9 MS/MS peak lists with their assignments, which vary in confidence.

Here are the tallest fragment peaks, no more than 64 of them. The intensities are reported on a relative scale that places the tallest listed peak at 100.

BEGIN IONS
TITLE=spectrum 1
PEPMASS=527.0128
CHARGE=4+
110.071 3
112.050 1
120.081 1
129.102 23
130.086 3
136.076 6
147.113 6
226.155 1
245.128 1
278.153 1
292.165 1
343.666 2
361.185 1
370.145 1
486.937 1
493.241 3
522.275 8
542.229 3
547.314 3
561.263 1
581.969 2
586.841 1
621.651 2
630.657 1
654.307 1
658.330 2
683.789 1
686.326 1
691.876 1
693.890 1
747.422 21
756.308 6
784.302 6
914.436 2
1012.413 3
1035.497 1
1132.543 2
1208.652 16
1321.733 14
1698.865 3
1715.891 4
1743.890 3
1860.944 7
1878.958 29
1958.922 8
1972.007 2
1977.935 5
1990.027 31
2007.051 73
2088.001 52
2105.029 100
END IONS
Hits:
#1 KYS[+79.9663]TSHLDAFKPKPFMK 0.75
#2 KYST[+79.9663]SHLDAFKPKPFMK 0.15
#3 KYSTS[+79.9663]HLDAFKPKPFMK 0.10
Same sequence; the site is what is uncertain.
Organism: Exaiptasia diaphana
Peak labels for the first candidate: y1 147.113, y2 278.153, y4 522.275, y6 747.422, y9²⁺ 547.314, y10 1208.652, y11 1321.733, y12³⁺ 486.937, b2 292.165, b6 784.302, b8 1012.413, b9²⁺ 542.229, b15²⁺ 914.436, b16 1958.922, y1-H2O 129.102, y1-NH3 130.086, y15-H3PO4 1715.891, y16-H3PO4 1878.958, b3-H3PO4 361.185, b6-H3PO4 686.326, b6-H3PO4²⁺ 343.666, b9-H3PO4²⁺ 493.241, b10-H3PO4 1132.543, b16-H3PO4 1860.944, a6 756.308, precursor 2105.029, imm. H 110.071, imm. F 120.081, imm. Y 136.076

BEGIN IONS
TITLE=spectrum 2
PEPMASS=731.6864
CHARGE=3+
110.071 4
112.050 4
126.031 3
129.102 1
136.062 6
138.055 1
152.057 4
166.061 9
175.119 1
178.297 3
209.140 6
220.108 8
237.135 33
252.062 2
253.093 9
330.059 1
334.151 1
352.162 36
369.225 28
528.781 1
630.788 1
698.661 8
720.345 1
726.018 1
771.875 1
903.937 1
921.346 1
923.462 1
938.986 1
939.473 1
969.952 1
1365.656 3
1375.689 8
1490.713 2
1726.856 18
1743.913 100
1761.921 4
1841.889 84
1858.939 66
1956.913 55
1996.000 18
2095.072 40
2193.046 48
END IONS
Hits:
#1 VHDPTTTSRPVSGPPQS[+79.9663]PPR 0.65
#2 VHDPTTTSRPVS[+79.9663]GPPQSPPR 0.25
Same sequence; the site is what is uncertain.
Organism: Exaiptasia diaphana
Peak labels for the first candidate: y1 175.119, y3 369.225, y14²⁺ 771.875, y17 1841.889, y18 1956.913, y19³⁺ 698.661, b2 237.135, b3 352.162, y17-H3PO4 1743.913, y18-H3PO4 1858.939, y18-H2O²⁺ 969.952, y19-H3PO4 1996.000, b3-H2O 334.151, b17-H3PO4 1726.856, a2 209.140, precursor-NH3³⁺ 726.018, precursor 2193.046, int. HD 253.093, imm. H 110.071

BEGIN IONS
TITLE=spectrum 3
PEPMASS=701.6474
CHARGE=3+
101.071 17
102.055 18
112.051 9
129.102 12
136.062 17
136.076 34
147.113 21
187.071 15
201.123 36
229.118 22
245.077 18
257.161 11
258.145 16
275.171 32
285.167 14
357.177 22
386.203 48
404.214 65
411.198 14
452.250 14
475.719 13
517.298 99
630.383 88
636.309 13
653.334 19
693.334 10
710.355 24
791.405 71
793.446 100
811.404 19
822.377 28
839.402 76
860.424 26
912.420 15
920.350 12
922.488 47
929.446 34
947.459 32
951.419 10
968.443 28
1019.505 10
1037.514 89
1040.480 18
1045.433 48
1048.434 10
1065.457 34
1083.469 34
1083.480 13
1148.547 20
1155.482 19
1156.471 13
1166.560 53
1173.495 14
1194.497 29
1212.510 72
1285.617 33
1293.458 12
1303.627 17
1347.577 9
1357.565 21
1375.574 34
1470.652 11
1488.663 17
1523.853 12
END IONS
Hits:
#1 QRT[+79.9663]PSTGEEDEYLIEQK 0.60
#2 QRTPS[+79.9663]TGEEDEYLIEQK 0.30
#3 QRTPST[+79.9663]GEEDEYLIEQK 0.10
Same sequence; the site is what is uncertain.
Organism: Exaiptasia diaphana
Peak labels for the first candidate: y1 147.113, y2 275.171, y3 404.214, y4 517.298, y5 630.383, y6 793.446, y7 922.488, y8 1037.514, y9 1166.560, b2 285.167, y1-H2O 129.102, y2-H2O 257.161, y2-NH3 258.145, y3-H2O 386.203, y8-H2O 1019.505, y9-H2O 1148.547, b6-H3PO4 653.334, b7-H3PO4 710.355, b8-H3PO4 839.402, b8-NH3 920.350, b9-H3PO4 968.443, b10-H3PO4 1083.469, b11-H3PO4 1212.510, b11-NH3 1293.458, b12-H3PO4 1375.574, b13-H3PO4 1488.663, a1 101.071, int. GE 187.071, int. ED 245.077, imm. E 102.055, imm. Y 136.076

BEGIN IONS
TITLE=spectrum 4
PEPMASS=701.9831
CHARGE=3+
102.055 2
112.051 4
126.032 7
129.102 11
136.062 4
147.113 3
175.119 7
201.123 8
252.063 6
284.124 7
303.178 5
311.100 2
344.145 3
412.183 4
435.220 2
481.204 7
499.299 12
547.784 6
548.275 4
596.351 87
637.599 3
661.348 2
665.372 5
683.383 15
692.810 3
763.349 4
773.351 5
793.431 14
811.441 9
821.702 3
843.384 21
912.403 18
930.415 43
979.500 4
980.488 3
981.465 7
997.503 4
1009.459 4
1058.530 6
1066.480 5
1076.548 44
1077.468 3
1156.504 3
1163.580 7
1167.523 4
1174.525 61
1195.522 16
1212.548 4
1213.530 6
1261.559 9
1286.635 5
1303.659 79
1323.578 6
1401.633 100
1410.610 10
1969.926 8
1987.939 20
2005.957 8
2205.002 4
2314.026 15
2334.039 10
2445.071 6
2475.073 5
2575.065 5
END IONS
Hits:
#1 KEGEGAEAASPGEQS[+79.9663]PPVQR 0.90
Explained intensity: 50%
Peak labels: y1 175.119, y2 303.178, y4 499.299, y5 596.351, y6 763.349, y9 1077.468, y10 1174.525, y11 1261.559, b9 843.384, b10 930.415, b13 1213.530, y6-H3PO4 665.372, y7-H3PO4 793.431, y9-H3PO4 979.500, y10-H3PO4 1076.548, y10-H2O 1156.504, y11-H3PO4 1163.580, b10-H2O 912.403, b11-H2O 1009.459, b12-H2O 1066.480, b13-H2O 1195.522, b14-H2O 1323.578, b15-H3PO4 1410.610, int. PGE 284.124, int. PGEQ 412.183, imm. E 102.055

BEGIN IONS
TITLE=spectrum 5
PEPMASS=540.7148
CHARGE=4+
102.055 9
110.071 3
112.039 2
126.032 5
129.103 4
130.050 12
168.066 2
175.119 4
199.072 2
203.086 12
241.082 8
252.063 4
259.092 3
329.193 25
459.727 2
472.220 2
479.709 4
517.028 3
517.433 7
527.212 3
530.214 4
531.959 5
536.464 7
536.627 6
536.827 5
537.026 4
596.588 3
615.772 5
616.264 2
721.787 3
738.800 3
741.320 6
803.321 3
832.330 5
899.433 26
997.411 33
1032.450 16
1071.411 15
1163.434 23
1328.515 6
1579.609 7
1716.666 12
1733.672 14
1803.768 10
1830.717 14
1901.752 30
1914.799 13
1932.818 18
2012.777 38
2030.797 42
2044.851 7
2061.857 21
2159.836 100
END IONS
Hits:
#1 [+42.0106]-SEANHHNSEDTREDS[+79.9663]PGR 0.95
#2 [+42.0106]-SEANHHNSEDT[+79.9663]REDSPGR 0.05
Same sequence; the site is what is uncertain.
Explained intensity: 74%
Organism: Exaiptasia diaphana
Peak labels for the first candidate: y1 175.119, y3 329.193, y8 997.411, y11 1328.515, y12²⁺ 721.787, y13 1579.609, y13³⁺ 527.212, y14 1716.666, y15 1830.717, y16 1901.752, y17 2030.797, b1 130.050, b2 259.092, b7 832.330, b10 1163.434, y8-H3PO4 899.433, y11-H3PO4²⁺ 615.772, y13-H3PO4²⁺ 741.320, y16-H3PO4 1803.768, y17-H3PO4 1932.818, y17-H2O 2012.777, b2-H2O 241.082, b15-H3PO4 1733.672, a1 102.055, precursor 2159.836, imm. H 110.071

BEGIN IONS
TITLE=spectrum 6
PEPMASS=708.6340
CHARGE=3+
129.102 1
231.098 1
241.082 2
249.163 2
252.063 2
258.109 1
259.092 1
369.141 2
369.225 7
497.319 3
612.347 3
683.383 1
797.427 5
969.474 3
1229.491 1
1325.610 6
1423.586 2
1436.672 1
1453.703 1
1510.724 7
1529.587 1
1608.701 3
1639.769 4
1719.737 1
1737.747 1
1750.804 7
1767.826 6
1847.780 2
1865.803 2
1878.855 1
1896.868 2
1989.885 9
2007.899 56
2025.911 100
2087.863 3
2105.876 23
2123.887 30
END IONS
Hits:
#1 EEQEGKGTES[+79.9663]GDNADKPPR 0.60
#2 EEQEGKGT[+79.9663]ESGDNADKPPR 0.40
Same sequence; the site is what is uncertain.
Organism: Exaiptasia diaphana
Peak labels for the first candidate: y3 369.225, y4 497.319, y4²⁺ 249.163, y5 612.347, y6 683.383, y7 797.427, y9 969.474, y13 1423.586, y15 1608.701, y16 1737.747, y17 1865.803, b2 259.092, y13-H3PO4 1325.610, y14-H3PO4 1453.703, y15-H3PO4 1510.724, y16-H3PO4 1639.769, y16-H2O 1719.737, y17-H3PO4 1767.826, y17-H2O 1847.780, y18-H3PO4 1896.868, b2-H2O 241.082, b3-H2O 369.141, b12-H3PO4 1229.491, b15-H3PO4 1529.587, a2 231.098, precursor 2123.887

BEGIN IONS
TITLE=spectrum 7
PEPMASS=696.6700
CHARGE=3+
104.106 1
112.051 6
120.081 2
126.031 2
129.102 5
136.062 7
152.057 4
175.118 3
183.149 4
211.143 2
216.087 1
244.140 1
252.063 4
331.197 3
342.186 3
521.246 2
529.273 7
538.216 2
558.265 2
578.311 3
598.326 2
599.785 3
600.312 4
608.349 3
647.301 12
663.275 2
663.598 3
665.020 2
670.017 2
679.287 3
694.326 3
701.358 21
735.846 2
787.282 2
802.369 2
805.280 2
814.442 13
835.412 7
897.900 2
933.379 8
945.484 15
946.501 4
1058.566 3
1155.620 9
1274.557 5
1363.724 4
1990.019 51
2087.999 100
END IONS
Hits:
#1 RSSY[+79.9663]SGSKPIMITAPQER 0.40
#2 RSS[+79.9663]YSGSKPIMITAPQER 0.30
#3 RSSYS[+79.9663]GSKPIMITAPQER 0.25
Same sequence; the site is what is uncertain.
Organism: Exaiptasia diaphana
Peak labels for the first candidate: y1 175.118, y4 529.273, y5 600.312, y6 701.358, y7 814.442, y8 945.484, y9 1058.566, y10 1155.620, y10²⁺ 578.311, b2 244.140, b7 805.280, b8 933.379, b11 1274.557, b12²⁺ 694.326, b7-H2O 787.282, b13-H2O²⁺ 735.846, precursor 2087.999, int. PIM 342.186

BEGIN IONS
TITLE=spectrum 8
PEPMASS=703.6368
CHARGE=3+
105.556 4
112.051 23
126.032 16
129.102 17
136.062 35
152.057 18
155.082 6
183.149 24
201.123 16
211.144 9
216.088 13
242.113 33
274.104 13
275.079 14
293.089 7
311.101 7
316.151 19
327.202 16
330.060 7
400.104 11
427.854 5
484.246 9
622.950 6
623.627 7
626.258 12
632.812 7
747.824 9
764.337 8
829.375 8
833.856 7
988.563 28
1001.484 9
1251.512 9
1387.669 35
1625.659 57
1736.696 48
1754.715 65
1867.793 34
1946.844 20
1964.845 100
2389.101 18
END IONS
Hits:
#1 SGPLEMDKPAGDGNRTS[+79.9663]PEA 0.85
#2 SGPLEMDKPAGDGNRT[+79.9663]SPEA 0.05
Same sequence; the site is what is uncertain.
Explained intensity: 57%
Organism: Exaiptasia diaphana
Peak labels for the first candidate: y3 316.151, y12 1251.512, y12²⁺ 626.258, y14²⁺ 747.824, y15 1625.659, y16 1754.715, y17 1867.793, y18 1964.845, b3 242.113, b5 484.246, y15-H3PO4²⁺ 764.337, y16-H2O 1736.696, y18-H2O 1946.844, int. GP 155.082, int. PL-CO 183.149, int. PL 211.144

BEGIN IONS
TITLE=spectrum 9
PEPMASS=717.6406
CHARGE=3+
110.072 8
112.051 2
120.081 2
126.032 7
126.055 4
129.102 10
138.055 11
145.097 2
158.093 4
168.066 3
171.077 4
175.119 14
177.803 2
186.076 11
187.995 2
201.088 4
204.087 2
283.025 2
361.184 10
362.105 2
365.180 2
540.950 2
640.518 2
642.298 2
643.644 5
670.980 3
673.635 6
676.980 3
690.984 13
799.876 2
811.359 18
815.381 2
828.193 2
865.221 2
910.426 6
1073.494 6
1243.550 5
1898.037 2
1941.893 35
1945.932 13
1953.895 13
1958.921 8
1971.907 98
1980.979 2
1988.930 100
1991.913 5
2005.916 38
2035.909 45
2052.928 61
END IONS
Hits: unidentified

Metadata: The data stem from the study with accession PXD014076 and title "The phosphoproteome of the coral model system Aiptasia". The sample was prepared from Exaiptasia diaphana. Enzyme used for proteolysis: trypsin. Peaks come from MaxQuant's processed lists, in which most multiply charged fragments are given as 1+.